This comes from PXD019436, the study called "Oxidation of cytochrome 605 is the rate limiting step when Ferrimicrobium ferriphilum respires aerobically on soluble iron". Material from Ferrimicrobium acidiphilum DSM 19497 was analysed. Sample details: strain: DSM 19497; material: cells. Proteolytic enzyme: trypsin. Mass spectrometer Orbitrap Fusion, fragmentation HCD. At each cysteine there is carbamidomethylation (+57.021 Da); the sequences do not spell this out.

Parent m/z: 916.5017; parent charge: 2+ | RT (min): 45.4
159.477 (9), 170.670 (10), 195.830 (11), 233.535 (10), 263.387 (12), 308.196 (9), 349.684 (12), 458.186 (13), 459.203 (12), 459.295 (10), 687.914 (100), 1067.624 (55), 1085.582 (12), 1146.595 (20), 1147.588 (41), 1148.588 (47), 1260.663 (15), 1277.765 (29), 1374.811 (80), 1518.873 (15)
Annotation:
int. PPI: 308.196
b5: 458.186
y12++: 687.914
y9: 1067.624
y11: 1277.765
y12: 1374.811
y14: 1518.873
Call: SPEGSPPIPLVIEFPPR
Reliability: fairly high, 90%
Modified residues: none; Matched intensity: 58%; Protein match: Endo-beta-1,6-galactanase-like domain-containing protein (FEAC_11980, A0A0D8FXS2); Location: 461-477; Organism: Ferrimicrobium acidiphilum; Neutral mass: 1830.989 Da; Residues the ladder does not order: S1-E3, G4-S5, P7-I8, P9-R17